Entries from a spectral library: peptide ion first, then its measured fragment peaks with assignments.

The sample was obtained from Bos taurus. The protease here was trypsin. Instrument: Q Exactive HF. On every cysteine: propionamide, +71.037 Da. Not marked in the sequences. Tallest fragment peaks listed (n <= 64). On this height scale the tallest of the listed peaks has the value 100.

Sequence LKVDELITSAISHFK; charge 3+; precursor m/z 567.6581
120.081 25 = Imm-F
129.102 100 = y1-H2O
130.087 9 = y1-NH3
131.082 4
136.076 9
143.118 4
147.113 13 = y1
157.134 5
161.092 7 = int(TS-CO)
171.077 7 = int(TS-H2O)
173.129 4
175.119 4
185.165 4
187.144 5 = int(IT-CO)
189.087 5 = int(TS)
197.129 9 = int(IT-H2O)
197.165 6
199.180 5 = int(LI-CO)
215.104 12 = int(VD)
215.139 13 = int(IT)
225.099 10 = int(SH)
225.122 4 = int(EL-H2O)
227.176 4 = int(LI)
233.163 5
242.113 5
242.186 13 = b2
243.134 7 = int(EL)
245.077 8 = int(DE)
246.181 4
285.136 7 = int(HF)
294.182 17 = y2
338.183 7 = int(ISH)
341.255 5 = b3
344.146 23 = int(VDE)
351.701 5 = y6++
358.162 13 = int(DEL)
372.167 6 = int(SHF)
395.216 9 = y7++
429.239 4
431.242 14 = y3
445.741 10 = y8++
456.282 4 = b4
457.225 18
458.234 5
471.246 8 = int(DELI)
478.238 4
518.272 43 = y4
570.306 5
585.323 21 = b5
597.303 5
613.320 8
631.357 37 = y5
643.320 7
670.415 6 = a6
680.406 4
681.381 5 = b6-NH3
698.408 70 = b6
702.391 34 = y6
744.372 5
789.424 55 = y7
811.498 17 = b7
872.470 6 = y8-H2O
890.473 69 = y8
1003.557 16 = y9
ID confidence: firm, 99%